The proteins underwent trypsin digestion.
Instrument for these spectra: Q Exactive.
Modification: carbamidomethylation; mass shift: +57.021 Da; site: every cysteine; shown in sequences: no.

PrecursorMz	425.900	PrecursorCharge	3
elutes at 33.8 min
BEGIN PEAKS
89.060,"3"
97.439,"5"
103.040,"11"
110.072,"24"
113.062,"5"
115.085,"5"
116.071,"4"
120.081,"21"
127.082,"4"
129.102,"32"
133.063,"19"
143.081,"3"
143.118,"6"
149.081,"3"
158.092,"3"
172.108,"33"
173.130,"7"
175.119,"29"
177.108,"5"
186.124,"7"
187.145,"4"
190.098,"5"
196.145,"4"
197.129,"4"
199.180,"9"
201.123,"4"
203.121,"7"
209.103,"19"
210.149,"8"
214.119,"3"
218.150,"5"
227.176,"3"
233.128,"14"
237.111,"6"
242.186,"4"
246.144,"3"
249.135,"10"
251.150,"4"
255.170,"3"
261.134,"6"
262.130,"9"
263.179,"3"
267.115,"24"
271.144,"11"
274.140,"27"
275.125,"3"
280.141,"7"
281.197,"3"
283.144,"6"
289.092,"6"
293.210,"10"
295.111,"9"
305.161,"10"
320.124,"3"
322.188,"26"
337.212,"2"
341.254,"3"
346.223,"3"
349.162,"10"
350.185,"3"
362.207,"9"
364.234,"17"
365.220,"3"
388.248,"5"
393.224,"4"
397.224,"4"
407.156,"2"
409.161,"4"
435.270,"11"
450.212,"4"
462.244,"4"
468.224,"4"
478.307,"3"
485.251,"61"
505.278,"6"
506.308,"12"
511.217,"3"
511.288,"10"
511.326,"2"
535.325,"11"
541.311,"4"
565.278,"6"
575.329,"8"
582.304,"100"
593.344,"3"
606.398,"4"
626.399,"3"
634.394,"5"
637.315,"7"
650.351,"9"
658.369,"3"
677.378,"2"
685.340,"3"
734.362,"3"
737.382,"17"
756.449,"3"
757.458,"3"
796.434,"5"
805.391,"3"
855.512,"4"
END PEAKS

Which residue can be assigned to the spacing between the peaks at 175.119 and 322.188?
Observed 147.069, residue mass 147.068, matched to phenylalanine (F).

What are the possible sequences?
LIHAASTPYFR
Probability correct: 99%

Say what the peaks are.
{"imm. H": 110.072, "imm. F": 120.081, "y1-NH3": 158.092, "y1": 175.119, "a2": 199.180, "b2": 227.176, "int(HAA)": 280.141, "y4-NH3++": 283.144, "y2-NH3": 305.161, "y2": 322.188, "b3-H2O": 346.223, "b3": 364.234, "int(IHAA)": 393.224, "b4": 435.270, "y3-NH3": 468.224, "y3": 485.251, "b5": 506.308, "y4-NH3": 565.278, "b6-H2O": 575.329, "y4": 582.304, "b6": 593.344}

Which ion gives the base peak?
At m/z 582.304 the ion is y4, which denotes the last 4 residues (PYFR), charge 1+.

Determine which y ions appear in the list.
y1, y2, y3 and y4.

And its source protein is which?
Gamma-tubulin complex component (LOC112286005, A0A2K1K833, Physcomitrium patens), residues 425 to 435.

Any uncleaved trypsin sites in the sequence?
There are none.